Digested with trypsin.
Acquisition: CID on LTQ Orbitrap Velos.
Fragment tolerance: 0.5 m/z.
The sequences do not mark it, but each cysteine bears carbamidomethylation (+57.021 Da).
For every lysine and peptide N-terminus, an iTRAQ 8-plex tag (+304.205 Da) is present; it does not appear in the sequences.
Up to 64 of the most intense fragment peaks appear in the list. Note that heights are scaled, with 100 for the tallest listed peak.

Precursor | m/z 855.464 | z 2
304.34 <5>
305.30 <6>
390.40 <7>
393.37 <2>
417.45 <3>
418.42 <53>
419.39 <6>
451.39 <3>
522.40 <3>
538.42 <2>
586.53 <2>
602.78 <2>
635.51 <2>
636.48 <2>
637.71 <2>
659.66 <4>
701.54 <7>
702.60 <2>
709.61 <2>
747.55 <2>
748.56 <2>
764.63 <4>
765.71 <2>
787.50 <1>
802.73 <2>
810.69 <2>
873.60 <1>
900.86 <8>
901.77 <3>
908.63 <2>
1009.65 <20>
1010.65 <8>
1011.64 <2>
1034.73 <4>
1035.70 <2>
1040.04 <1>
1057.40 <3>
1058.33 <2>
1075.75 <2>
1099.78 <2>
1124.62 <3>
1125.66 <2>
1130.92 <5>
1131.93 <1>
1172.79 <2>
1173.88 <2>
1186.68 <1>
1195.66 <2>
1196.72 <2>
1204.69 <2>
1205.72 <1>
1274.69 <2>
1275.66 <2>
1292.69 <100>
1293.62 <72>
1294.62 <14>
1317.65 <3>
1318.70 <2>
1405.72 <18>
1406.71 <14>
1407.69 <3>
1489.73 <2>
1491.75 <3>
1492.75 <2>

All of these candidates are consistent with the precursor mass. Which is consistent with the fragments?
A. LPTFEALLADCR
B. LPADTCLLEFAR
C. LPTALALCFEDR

B, namely LPADTCLLEFAR.

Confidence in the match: secure, 99%
Assignments: 1292.69 (y11), 1293.62 (y11 M+1), 418.42 (b1), 1009.65 (y8), 1010.65 (y8 M+1), 701.54 (b4), 390.40 (a1), 419.39 (b1 M+1), 1124.62 (y9), 522.40 (y4), 1275.66 (y11-NH3), 702.60 (b4 M+1), 393.37 (y3), 802.73 (b5), 1125.66 (y9 M+1)